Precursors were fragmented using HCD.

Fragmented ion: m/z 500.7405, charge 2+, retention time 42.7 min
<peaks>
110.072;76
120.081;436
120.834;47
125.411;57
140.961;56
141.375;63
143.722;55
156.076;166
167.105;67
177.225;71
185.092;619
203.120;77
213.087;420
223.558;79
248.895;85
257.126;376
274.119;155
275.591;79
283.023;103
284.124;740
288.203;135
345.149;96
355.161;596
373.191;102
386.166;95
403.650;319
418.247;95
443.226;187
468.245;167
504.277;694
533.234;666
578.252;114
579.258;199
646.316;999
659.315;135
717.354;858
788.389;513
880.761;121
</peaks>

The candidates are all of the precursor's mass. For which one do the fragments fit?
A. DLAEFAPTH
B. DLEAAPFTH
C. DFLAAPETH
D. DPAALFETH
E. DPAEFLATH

D, sequence DPAALFETH.

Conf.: 99%
Fragment assignments: 646.316 (y5+); 717.354 (y6+); 284.124 (b3+); 533.234 (y4+); 185.092 (a2+); 355.161 (b4+); 788.389 (y7+); 120.081 (immonium F); 213.087 (b2+); 257.126 (y2+); 443.226 (y8++); 468.245 (b5+); 156.076 (y1+); 386.166 (y3+); 110.072 (immonium H)